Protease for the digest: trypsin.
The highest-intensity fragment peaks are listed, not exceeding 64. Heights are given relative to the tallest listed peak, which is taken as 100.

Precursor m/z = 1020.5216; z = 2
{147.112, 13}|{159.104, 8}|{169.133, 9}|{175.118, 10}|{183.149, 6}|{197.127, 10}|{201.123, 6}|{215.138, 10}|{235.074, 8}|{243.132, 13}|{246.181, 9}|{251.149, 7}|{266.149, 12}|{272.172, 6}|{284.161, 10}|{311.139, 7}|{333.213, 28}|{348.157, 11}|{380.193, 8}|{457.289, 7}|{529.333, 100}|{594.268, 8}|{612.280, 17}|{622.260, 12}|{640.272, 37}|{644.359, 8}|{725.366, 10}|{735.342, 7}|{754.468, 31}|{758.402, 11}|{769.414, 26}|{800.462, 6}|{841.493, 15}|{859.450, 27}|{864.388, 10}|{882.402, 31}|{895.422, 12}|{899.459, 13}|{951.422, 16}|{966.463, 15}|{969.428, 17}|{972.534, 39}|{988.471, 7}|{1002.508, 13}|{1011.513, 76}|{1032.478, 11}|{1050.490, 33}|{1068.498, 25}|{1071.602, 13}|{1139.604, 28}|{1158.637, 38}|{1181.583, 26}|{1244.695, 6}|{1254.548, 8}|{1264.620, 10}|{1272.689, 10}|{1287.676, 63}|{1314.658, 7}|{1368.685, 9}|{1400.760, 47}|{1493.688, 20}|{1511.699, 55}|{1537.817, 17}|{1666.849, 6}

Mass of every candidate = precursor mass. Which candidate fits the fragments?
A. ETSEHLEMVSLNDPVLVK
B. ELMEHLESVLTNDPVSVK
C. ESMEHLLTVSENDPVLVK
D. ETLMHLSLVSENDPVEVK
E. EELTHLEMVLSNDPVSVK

The answer is B. The matched b and y ions number 2 for A, 23 for B, 2 for C, 5 for D and 7 for E.

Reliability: 99%
Identified fragments: 147.112 -> y1 | 169.133 -> int PV-CO | 197.127 -> int PV | 215.138 -> a2 | 243.132 -> b2 | 246.181 -> y2 | 251.149 -> int HL | 266.149 -> int PVS-H2O | 284.161 -> int PVS | 333.213 -> y3 | 380.193 -> int EHL | 529.333 -> y5 | 612.280 -> a5 | 622.260 -> b5-H2O | 640.272 -> b5 | 644.359 -> y6 | 735.342 -> b6-H2O | 758.402 -> y7 | 769.414 -> y14++ | 859.450 -> y8 | 864.388 -> b7-H2O | 882.402 -> b7 | 899.459 -> y16++ | 951.422 -> b8-H2O | 969.428 -> b8 | 972.534 -> y9 | 1011.513 -> prec-H2O++ | 1050.490 -> b9-H2O | 1068.498 -> b9 | 1071.602 -> y10 | 1158.637 -> y11 | 1181.583 -> b10 | 1264.620 -> b11-H2O | 1287.676 -> y12 | 1400.760 -> y13 | 1493.688 -> b13-H2O | 1511.699 -> b13 | 1537.817 -> y14 | 1666.849 -> y15